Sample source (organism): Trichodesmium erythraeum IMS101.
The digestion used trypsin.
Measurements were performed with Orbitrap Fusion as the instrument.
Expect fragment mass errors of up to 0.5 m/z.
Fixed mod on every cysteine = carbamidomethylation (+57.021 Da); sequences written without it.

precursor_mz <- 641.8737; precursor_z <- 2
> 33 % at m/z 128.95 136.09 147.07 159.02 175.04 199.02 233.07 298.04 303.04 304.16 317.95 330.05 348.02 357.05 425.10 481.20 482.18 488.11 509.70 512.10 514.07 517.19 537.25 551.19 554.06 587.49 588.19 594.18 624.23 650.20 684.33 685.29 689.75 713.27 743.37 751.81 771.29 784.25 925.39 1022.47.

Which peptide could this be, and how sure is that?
{"FIPGPSPVDLIK": 0.99}

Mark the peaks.
y1 +K at 147.07, y4 +DLI at 488.11, y5 +V at 587.49, y6 +P at 684.33, y7 +S at 771.29, y9 +GP at 925.39, y10 +P at 1022.47, b5 at 512.10, y1-H2O at 128.95, a2 at 233.07, a3 at 330.05, y6 M+1 at 685.29